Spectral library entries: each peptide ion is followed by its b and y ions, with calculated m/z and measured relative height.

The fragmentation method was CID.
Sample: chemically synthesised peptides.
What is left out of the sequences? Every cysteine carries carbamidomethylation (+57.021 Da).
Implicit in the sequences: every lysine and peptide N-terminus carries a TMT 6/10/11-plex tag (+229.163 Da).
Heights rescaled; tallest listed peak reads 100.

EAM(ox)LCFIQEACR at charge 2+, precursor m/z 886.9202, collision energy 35
335.150 = 7 y2
359.213 = 74 b1
388.690 = 9 y6(2+)
406.187 = 72 y3
430.250 = 63 b2
462.224 = 3 y7(2+)
535.229 = 25 y4
542.239 = 1 y8(2+)
577.285 = 34 b3
598.781 = 11 y9(2+)
663.288 = 50 y5
672.299 = 5 y10(2+)
690.369 = 26 b4
707.817 = 1 y11(2+)
776.372 = 58 y6
850.400 = 26 b5
923.440 = 59 y7
997.468 = 43 b6
1083.471 = 100 y8
1110.552 = 63 b7
1196.555 = 71 y9
1238.611 = 29 b8
1343.590 = 24 y10
1367.654 = 54 b9
1414.628 = 43 y11
1438.691 = 20 b10
1598.721 = 22 b11

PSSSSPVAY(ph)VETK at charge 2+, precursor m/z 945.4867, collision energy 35
376.276 = 34 y1
414.255 = 21 b2
477.323 = 50 y2
501.287 = 28 b3
588.319 = 55 b4
606.366 = 35 y3
608.315 = 3 y8(2+)
675.351 = 78 b5
695.347 = 1 y10(2+)
705.434 = 35 y4
772.404 = 12 b6
782.379 = 2 y12(2+)
871.472 = 55 b7
948.464 = 2 y5
1019.501 = 43 y6
1118.570 = 17 y7
1185.539 = 16 b9
1215.622 = 100 y8
1284.607 = 30 b10
1302.654 = 35 y9
1389.686 = 14 y10
1413.650 = 32 b11
1476.719 = 12 y11
1514.698 = 8 b12
1563.750 = 9 y12

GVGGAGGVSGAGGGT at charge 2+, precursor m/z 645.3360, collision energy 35
287.192 = 3 b1
291.130 = 12 y4
362.167 = 3 y5
386.260 = 13 b2
419.188 = 19 y6
443.282 = 5 b3
500.303 = 17 b4
506.221 = 59 y7
571.340 = 20 b5
605.289 = 16 y8
628.362 = 15 b6
662.310 = 4 y9
685.383 = 7 b7
719.332 = 15 y10
784.451 = 100 b8
790.369 = 3 y11
847.390 = 3 y12
871.484 = 38 b9
904.412 = 13 y13
928.505 = 10 b10
999.542 = 51 b11
1056.564 = 19 b12
1113.585 = 7 b13

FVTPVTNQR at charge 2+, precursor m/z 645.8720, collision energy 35
303.178 = 4 y2
357.698 = 1 y6(2+)
377.239 = 74 b1
417.220 = 4 y3
476.307 = 70 b2
518.268 = 9 y4
577.355 = 94 b3
617.337 = 5 y5
714.389 = 100 y6
773.476 = 61 b5
815.437 = 81 y7
874.524 = 26 b6
914.505 = 97 y8
988.567 = 16 b7
1116.625 = 18 b8

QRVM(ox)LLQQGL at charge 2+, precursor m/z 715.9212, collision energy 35
558.325 = 50 y5
621.863 = 100 b8(2+)
650.374 = 50 b9(2+)
986.602 = 25 b6
1114.660 = 25 b7

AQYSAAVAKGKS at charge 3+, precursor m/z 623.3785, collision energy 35
301.207 = 35 b1
429.266 = 46 b2
439.297 = 35 y4(2+)
463.308 = 12 y2
474.816 = 62 y5(2+)
520.329 = 73 y3
524.350 = 42 y6(2+)
559.869 = 42 y7(2+)
592.329 = 31 b3
595.387 = 27 y8(2+)
638.903 = 54 y9(2+)
674.903 = 100 b9(2+)
679.361 = 23 b4
703.414 = 23 b10(2+)
720.435 = 92 y10(2+)
750.398 = 31 b5
784.464 = 96 y11(2+)
821.435 = 77 b6
877.587 = 23 y4
920.504 = 38 b7
948.624 = 38 y5
991.541 = 19 b8
1047.693 = 12 y6
1118.730 = 8 y7
1189.767 = 4 y8
1276.799 = 4 y9

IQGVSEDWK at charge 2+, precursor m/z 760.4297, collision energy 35
343.254 = 12 b1
376.276 = 9 y1
471.313 = 11 b2
528.334 = 9 b3
562.355 = 100 y2
627.403 = 15 b4
677.382 = 10 y3
714.435 = 4 b5
806.425 = 3 y4
843.477 = 8 b6
893.457 = 20 y5
958.504 = 88 b7
992.525 = 5 y6
1049.547 = 15 y7
1144.584 = 5 b8
1177.605 = 10 y8

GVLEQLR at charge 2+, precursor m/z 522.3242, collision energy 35
175.119 = 23 y1
287.192 = 10 b1
288.203 = 5 y2
386.260 = 28 b2
416.262 = 74 y3
499.344 = 51 b3
545.304 = 8 y4
628.387 = 100 b4
658.388 = 23 y5
756.445 = 80 b5
757.457 = 28 y6
869.529 = 47 b6

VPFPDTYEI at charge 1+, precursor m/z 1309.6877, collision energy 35
426.291 = 1 b2
573.360 = 14 b3
737.335 = 44 y6
785.440 = 36 b5
884.404 = 4 y7
886.487 = 7 b6
981.456 = 100 y8
1049.551 = 13 b7
1178.593 = 32 b8

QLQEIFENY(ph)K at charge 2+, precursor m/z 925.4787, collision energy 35
358.229 = 45 b1
376.276 = 53 y1
471.313 = 34 b2
505.233 = 1 y5(2+)
561.775 = 3 y6(2+)
599.371 = 49 b3
619.305 = 21 y2
626.297 = 4 y7(2+)
690.326 = 8 y8(2+)
728.414 = 99 b4
733.348 = 59 y3
746.868 = 9 y9(2+)
841.498 = 100 b5
862.391 = 56 y4
988.567 = 36 b6
1009.459 = 90 y5
1117.609 = 47 b7
1122.543 = 49 y6
1231.652 = 13 b8
1251.586 = 14 y7
1379.645 = 2 y8
1474.682 = 15 b9
1492.729 = 24 y9

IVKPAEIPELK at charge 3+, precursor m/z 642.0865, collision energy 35
343.254 = 9 b1
358.231 = 8 y4(2+)
376.276 = 12 y1
400.294 = 20 b3(2+)
414.773 = 2 y5(2+)
442.323 = 5 b2
484.339 = 6 b5(2+)
489.360 = 18 y2
548.860 = 100 b6(2+)
605.402 = 88 b7(2+)
618.402 = 8 y3
653.929 = 2 b8(2+)
715.455 = 82 y4
718.450 = 13 b9(2+)
741.968 = 7 y9(2+)
774.992 = 6 b10(2+)
791.503 = 11 y10(2+)
799.581 = 2 b3
828.539 = 15 y5
957.582 = 2 y6
1096.713 = 3 b6
1125.672 = 10 y8
1209.797 = 5 b7

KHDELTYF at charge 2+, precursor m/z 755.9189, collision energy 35
329.150 = 3 y2
430.197 = 1 y3
484.782 = 47 b4(2+)
541.324 = 64 b5(2+)
587.428 = 14 b1
591.848 = 82 b6(2+)
672.324 = 11 y5
673.379 = 100 b7(2+)
724.487 = 18 b2
839.514 = 19 b3
924.410 = 8 y7
968.557 = 4 b4
1081.641 = 5 b5
1182.688 = 3 b6

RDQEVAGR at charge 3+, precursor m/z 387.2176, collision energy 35
116.574 = 3 y2(2+)
175.119 = 21 y1
193.639 = 19 b1(2+)
232.140 = 16 y2
251.153 = 100 b2(2+)
266.148 = 3 y5(2+)
303.178 = 84 y3
315.182 = 24 b3(2+)
330.177 = 9 y6(2+)
379.703 = 47 b4(2+)
402.246 = 66 y4
429.238 = 28 b5(2+)
464.756 = 43 b6(2+)
493.267 = 38 b7(2+)
501.298 = 56 b2
531.289 = 32 y5
629.357 = 1 b3
659.347 = 34 y6
774.374 = 1 y7